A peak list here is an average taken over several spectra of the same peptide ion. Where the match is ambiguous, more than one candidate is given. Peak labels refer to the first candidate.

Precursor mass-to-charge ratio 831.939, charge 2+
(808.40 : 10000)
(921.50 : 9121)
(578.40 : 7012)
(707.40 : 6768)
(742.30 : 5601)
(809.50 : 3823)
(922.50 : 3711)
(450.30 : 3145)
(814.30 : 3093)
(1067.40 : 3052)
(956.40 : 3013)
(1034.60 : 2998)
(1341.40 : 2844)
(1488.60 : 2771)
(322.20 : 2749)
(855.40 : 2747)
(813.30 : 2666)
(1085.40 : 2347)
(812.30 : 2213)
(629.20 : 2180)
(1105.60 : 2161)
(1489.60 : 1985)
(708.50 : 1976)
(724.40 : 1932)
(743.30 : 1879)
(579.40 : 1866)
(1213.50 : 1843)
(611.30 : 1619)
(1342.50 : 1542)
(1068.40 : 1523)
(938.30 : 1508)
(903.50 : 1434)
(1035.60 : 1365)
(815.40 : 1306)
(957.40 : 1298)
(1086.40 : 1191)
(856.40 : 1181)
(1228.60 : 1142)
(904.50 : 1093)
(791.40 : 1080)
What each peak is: 322.20 is y2; 450.30 is y3; 578.40 is y4; 579.40 is y4+i; 611.30 is b6-18; 629.20 is b6; 707.40 is y5; 708.50 is y5+i; 724.40 is b7-18; 742.30 is b7; 743.30 is b7+i; 791.40 is y6-17; 808.40 is y6; 809.50 is y6+i; 855.40 is b8; 856.40 is b8+i; 903.50 is y7-18; 921.50 is y7; 922.50 is y7+i; 956.40 is b9; 957.40 is b9+i; 1034.60 is y8; 1035.60 is y8+i; 1085.40 is b10; 1086.40 is b10+i; 1105.60 is y9; 1213.50 is b11; 1488.60 is b13; 1489.60 is b13+i
Peptide: TDDILAILTEQQFR - very high
Mods: none
Chemical formula: C73H119N19O25
Share of listed intensity explained: 81%
Protein: Uncharacterized protein YehS (yehS, P33355)
Protein positions: 101-114
Organism: Escherichia coli
Stretches of unproven order: T1-L5

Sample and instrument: Sampled organism(s): Escherichia coli. Note that fragmentation was by CID. Expect fragment mass errors of up to 0.5 m/z.